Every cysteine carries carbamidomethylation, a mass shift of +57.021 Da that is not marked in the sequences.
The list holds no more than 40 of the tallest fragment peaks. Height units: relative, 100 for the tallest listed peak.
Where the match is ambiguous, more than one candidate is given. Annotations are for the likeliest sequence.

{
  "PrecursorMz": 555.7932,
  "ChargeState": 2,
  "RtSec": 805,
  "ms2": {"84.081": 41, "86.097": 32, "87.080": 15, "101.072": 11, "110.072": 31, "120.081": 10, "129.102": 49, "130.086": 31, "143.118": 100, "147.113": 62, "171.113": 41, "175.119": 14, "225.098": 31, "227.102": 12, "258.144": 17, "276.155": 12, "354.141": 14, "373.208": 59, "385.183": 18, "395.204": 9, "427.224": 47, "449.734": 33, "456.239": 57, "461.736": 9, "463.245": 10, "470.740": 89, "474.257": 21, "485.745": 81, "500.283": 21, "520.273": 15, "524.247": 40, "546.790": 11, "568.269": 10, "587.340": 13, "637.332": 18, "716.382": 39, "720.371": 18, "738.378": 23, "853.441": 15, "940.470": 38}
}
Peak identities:
84.081 imm(K-NH3)
86.097 imm(L/I)
110.072 imm(H)
129.102 y1-H2O
130.086 y1-NH3
143.118 a2
147.113 y1
171.113 b2
225.098 SH internal
227.102 PE internal
258.144 b3
276.155 y2
354.141 SHE internal
373.208 y3
395.204 b4
427.224 y7++
461.736 y8-H2O++
470.740 y8++
474.257 y4
520.273 y9++
524.247 b5
546.790 parent-H2O++
587.340 y5
637.332 b6
716.382 y6
720.371 b7-H2O
738.378 b7
853.441 y7
940.470 y8
Assignment: AVSHEITPEK, firm, 99%
PTMs: none
Precursor error: +0.1 ppm
Intensity explained: 77%
Species: Giardia intestinalis

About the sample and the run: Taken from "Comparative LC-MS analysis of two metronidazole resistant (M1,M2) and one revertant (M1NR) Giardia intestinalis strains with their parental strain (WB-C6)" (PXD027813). Sample from Giardia lamblia ATCC 50803. Trophozoites grown to 80% confluence in TYI-S-33, PBS-washed pellets lysed in octyl glucopyranoside/6 M urea, reduced, alkylated, on-filter trypsin digest; label-free 150 min C18 reversed-phase gradient on Q Exactive Plus Orbitrap. The sample: material: trophozoite cells; medium: TYI-S-33; strain: WB-C6; genotype: parental, metronidazole sensitive. Protein cleavage by trypsin. Instrument: Q Exactive Plus; fragmentation: HCD.